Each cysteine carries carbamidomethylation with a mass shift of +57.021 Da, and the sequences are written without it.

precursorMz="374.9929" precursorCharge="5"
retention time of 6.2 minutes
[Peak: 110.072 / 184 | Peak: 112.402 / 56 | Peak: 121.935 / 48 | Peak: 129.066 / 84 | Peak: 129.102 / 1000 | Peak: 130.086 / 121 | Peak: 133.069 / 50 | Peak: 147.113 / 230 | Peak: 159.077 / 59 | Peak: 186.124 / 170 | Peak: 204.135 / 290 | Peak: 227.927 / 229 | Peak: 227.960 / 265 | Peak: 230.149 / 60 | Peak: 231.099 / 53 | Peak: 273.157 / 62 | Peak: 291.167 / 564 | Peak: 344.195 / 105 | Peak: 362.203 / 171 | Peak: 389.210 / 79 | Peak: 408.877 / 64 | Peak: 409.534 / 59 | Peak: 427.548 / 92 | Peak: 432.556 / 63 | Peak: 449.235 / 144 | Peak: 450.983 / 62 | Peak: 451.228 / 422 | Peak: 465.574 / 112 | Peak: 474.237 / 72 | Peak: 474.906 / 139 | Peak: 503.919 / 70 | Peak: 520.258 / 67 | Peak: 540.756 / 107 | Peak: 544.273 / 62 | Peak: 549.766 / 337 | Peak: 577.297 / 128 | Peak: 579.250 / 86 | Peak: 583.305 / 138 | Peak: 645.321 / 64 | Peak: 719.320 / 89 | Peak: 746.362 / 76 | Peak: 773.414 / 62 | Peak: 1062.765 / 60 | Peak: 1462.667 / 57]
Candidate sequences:
  AGGKTETKPSAHEGASASGK - 0.99
Mods: none
Monoisotopic mass: 1869.9181 Da
Intensity explained: 78%
Cleavages seen: 12 of 19
Observed mass: 1869.928 Da
Residues the ladder does not order: A1-G2, G3-E6, P9-H12
Marked peaks:
y1 +K 147.11
y2 +G 204.14
y3 +S 291.17
y4 +A 362.20
y5 +S 449.24
y7 +GA 577.30
y12++ 549.77
b2 +AG 129.07
b6 544.27
b7 +T 645.32
b8 +K 773.41
b12++ 583.31
b12+++ 389.21
b14+++ +EG 451.23
b15+++ +A 474.91
b16+++ +S 503.92
y1-H2O 129.10
y1-NH3 130.09
y2-H2O 186.12
y3-H2O 273.16
y4-H2O 344.20
y12-H2O++ 540.76
b16-H2O++ 746.36
int(SA) 159.08
int(KT) 230.15
int(TE) 231.10
int(PSAHEG) 579.25
imm(H) 110.07

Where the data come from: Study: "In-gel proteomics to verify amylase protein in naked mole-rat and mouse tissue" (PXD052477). The study's record names Mus musculus and Heterocephalus glaber. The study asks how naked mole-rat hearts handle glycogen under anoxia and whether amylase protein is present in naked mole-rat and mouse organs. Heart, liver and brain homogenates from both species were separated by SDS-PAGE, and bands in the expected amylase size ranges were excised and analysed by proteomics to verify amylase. Conditions of this sample: extract: in-gel tryptic digest. The digesting enzyme was trypsin. Fragmentation was carried out by HCD, with Orbitrap Exploris 480 as the instrument.